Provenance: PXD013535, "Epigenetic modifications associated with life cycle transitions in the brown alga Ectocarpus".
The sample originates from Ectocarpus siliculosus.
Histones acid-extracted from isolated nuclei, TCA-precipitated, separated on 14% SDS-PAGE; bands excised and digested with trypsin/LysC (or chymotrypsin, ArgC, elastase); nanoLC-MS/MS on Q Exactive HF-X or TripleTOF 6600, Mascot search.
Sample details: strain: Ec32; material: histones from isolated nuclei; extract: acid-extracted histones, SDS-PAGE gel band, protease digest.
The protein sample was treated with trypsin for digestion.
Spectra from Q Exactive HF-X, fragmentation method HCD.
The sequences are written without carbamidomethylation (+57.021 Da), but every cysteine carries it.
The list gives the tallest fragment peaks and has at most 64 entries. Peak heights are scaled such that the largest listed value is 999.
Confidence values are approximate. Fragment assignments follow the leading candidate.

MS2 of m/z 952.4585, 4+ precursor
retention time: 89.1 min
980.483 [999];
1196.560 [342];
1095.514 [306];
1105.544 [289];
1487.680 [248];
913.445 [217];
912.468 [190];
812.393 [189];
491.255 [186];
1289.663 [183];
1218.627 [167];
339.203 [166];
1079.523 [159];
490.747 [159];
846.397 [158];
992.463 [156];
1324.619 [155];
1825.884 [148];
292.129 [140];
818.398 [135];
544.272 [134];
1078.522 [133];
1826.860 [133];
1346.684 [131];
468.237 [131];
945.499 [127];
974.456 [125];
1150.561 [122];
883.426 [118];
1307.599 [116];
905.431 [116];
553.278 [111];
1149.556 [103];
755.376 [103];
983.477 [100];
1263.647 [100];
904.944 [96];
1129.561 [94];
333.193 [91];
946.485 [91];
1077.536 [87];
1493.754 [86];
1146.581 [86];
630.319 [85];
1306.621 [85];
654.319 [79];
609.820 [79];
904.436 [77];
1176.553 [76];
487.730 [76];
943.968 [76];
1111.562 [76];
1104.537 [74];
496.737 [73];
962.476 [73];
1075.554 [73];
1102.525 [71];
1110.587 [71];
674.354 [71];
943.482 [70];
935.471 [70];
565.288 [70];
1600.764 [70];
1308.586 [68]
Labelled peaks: 292.129 = YQ internal, 333.193 = y2, 339.203 = PQI internal, 487.730 = b10-H2O^2, 490.747 = y9^2, 491.255 = y4, 496.737 = b10^2, 544.272 = b11-H2O^2, 553.278 = b11^2, 609.820 = b12^2, 654.319 = y5, 755.376 = y6, 812.393 = y7, 818.398 = b8, 883.426 = y8, 904.436 = y16-H2O^2, 904.944 = y16-H2O^2+i, 905.431 = b9, 913.445 = y16^2, 962.476 = y9-H2O, 974.456 = b10-H2O, 980.483 = y9, 983.477 = y18-H2O^2, 992.463 = b10, 1095.514 = y10, 1105.544 = b11, 1196.560 = y11, 1218.627 = b12, 1289.663 = b13, 1306.621 = y12-H2O, 1307.599 = y12-NH3, 1324.619 = y12, 1346.684 = b14, 1487.680 = y13, 1493.754 = b15, 1600.764 = y14, 1825.884 = y16
Rank 1: GGM(ox)RPFGVSSILAGFSQDGTPQIYQTDPAGTYSAWK (very high, 99%)
Modifications: oxidation on M3; Matched intensity: 70%; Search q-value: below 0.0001; Source protein: Proteasome subunit alpha type (Esi_0003_0161, D7FW08); Species: Ectocarpus siliculosus; Neutral mass: 3805.805 Da; Residues whose order the peaks leave open: G1-V8, S16-T20, P21-Q22, S33-A34, W35-K36